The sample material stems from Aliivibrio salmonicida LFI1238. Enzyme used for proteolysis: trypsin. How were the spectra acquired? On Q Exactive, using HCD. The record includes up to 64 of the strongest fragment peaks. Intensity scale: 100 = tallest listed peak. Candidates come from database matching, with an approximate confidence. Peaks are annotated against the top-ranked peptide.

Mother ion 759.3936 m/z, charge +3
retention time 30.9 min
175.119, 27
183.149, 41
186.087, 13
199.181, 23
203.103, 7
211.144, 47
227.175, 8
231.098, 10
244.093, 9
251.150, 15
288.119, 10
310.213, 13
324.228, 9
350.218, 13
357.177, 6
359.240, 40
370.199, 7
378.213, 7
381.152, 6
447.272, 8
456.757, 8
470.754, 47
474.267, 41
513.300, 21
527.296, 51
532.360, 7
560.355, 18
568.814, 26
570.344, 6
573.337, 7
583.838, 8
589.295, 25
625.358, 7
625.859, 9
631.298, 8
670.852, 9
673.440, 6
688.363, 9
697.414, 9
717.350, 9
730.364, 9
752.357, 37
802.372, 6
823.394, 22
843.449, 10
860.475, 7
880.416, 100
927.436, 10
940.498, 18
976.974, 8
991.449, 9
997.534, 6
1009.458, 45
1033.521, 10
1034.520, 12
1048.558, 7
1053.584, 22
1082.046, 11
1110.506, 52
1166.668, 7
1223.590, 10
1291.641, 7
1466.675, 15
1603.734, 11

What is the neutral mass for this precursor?
The calculation (m/z − 1.00728) × 3 returns 2275.159 Da.

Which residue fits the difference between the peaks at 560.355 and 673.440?
Delta = 113.085; match: leucine or isoleucine (L/I) (residue mass 113.084).

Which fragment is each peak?
175.119  y1 +R
359.240  y3 +AI
474.267  y4 +D
589.295  y5 +D
752.357  y6 +Y
823.394  y7 +A
880.416  y8 +G
1009.458  y9 +E
1110.506  y10 +T
1223.590  y11 +I
1466.675  y14 +GGE
1603.734  y15 +H
802.372  y15++
927.436  y17++ +HL
976.974  y18++ +V
1033.521  y19++ +I
1082.046  y20++ +P
211.144  b2 +IP
324.228  b3 +I
560.355  b5 +VH
673.440  b6 +L
1053.584  b10
527.296  b10++
1166.668  b11 +I
583.838  b11++
991.449  y9-H2O
625.358  b12-H2O++
183.149  a2
532.360  a5
203.103  int(TE-CO)
231.098  int(TE)
244.093  int(GGE)
251.150  int(HL)
288.119  int(TEG)
310.213  int(PIV)
350.218  int(IVH)
357.177  int(GGEI)
381.152  int(HGGE)
447.272  int(PIVH)
697.414  int(PIVHLH)
625.859  b12-H2O++ 13C

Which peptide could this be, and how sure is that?
IPIVHLHGGEITEGAYDDAIR
How sure: 99%
Competing matches: none found